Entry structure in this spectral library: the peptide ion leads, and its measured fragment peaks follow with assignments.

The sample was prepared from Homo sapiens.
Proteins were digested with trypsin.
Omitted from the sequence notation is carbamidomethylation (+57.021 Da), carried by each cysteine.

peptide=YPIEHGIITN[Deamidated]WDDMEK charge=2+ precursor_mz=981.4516
• mz 120.081 intens 91
• mz 124.087 intens 57
• mz 129.102 intens 115 y1-H2O
• mz 130.087 intens 72 y1-NH3
• mz 136.076 intens 68 imm Y
• mz 143.082 intens 50
• mz 147.113 intens 140 y1
• mz 159.091 intens 38 imm W
• mz 171.077 intens 114
• mz 175.120 intens 52
• mz 207.113 intens 46
• mz 233.128 intens 38 a2
• mz 258.145 intens 98 y2-H2O
• mz 261.090 intens 126
• mz 261.122 intens 45 b2
• mz 276.156 intens 54 y2
• mz 322.188 intens 258
• mz 360.158 intens 151
• mz 407.194 intens 62 y3
• mz 407.264 intens 94
• mz 429.179 intens 47
• mz 447.191 intens 38
• mz 494.224 intens 64
• mz 522.221 intens 88 y4
• mz 540.741 intens 75
• mz 551.275 intens 38
• mz 558.221 intens 148
• mz 576.233 intens 72
• mz 623.336 intens 68
• mz 626.331 intens 83
• mz 654.325 intens 166 b11-H2O²⁺
• mz 659.306 intens 42
• mz 711.353 intens 46
• mz 723.307 intens 44
• mz 778.853 intens 45
• mz 810.428 intens 109 b7
• mz 823.329 intens 142 y6
• mz 824.435 intens 68
• mz 867.465 intens 103
• mz 891.473 intens 45
• mz 899.915 intens 38 y15²⁺
• mz 900.429 intens 75
• mz 900.916 intens 41
• mz 918.492 intens 1000
• mz 923.494 intens 121 b8
• mz 938.362 intens 111 y7
• mz 964.460 intens 39
• mz 972.965 intens 42
• mz 983.436 intens 43
• mz 1006.532 intens 39 b9-H2O
• mz 1017.455 intens 38
• mz 1024.530 intens 42 b9
• mz 1039.407 intens 62 y8
• mz 1080.480 intens 307
• mz 1112.574 intens 40
• mz 1139.551 intens 166 b10
• mz 1167.517 intens 104
• mz 1168.495 intens 48
• mz 1169.514 intens 44
• mz 1250.569 intens 81
• mz 1299.553 intens 45
• mz 1308.577 intens 185
• mz 1459.655 intens 230 y12
• mz 1555.717 intens 116 b13
Assignment confidence: 99%

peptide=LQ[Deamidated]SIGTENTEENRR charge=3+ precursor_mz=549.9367
• mz 120.081 intens 23
• mz 126.037 intens 17
• mz 129.102 intens 66
• mz 130.050 intens 52
• mz 130.087 intens 20
• mz 131.118 intens 43
• mz 136.076 intens 98
• mz 138.038 intens 24
• mz 140.052 intens 16
• mz 147.113 intens 64
• mz 171.078 intens 18
• mz 172.026 intens 17
• mz 173.129 intens 93 SI-CO internal
• mz 175.119 intens 113 y1
• mz 179.048 intens 33
• mz 197.129 intens 58
• mz 200.104 intens 27
• mz 201.123 intens 35 SI internal
• mz 215.139 intens 196 a2
• mz 225.124 intens 34 b2-H2O
• mz 239.092 intens 19
• mz 241.083 intens 17
• mz 242.149 intens 23
• mz 243.133 intens 95 b2
• mz 251.069 intens 46
• mz 263.140 intens 20
• mz 267.118 intens 17
• mz 275.208 intens 15
• mz 301.068 intens 81
• mz 312.155 intens 18 b3-H2O
• mz 330.169 intens 38 b3
• mz 364.188 intens 17
• mz 403.195 intens 35
• mz 429.129 intens 37
• mz 469.253 intens 22
• mz 532.233 intens 20
• mz 533.307 intens 22
• mz 566.278 intens 19
• mz 574.771 intens 23 y9²⁺
• mz 594.291 intens 25
• mz 594.772 intens 30 y10-NH3²⁺
• mz 646.378 intens 19
• mz 682.310 intens 16
• mz 687.378 intens 23
• mz 694.341 intens 27 y12-H2O²⁺
• mz 709.326 intens 28
• mz 714.341 intens 20
• mz 727.340 intens 36
• mz 760.342 intens 23
• mz 787.363 intens 18 y6-NH3
• mz 856.382 intens 37
• mz 858.398 intens 32
• mz 861.395 intens 36
• mz 891.384 intens 17
• mz 901.411 intens 32 y7-NH3
• mz 918.441 intens 60 y7
• mz 987.457 intens 17
• mz 1188.524 intens 22 y10-NH3
• mz 1205.548 intens 400 y10
• mz 1318.637 intens 178 y11
• mz 1388.658 intens 57 y12-NH3
• mz 1405.665 intens 1000 y12
• mz 1516.704 intens 128 y13-H2O
• mz 1534.715 intens 218 y13
Assignment confidence: 90%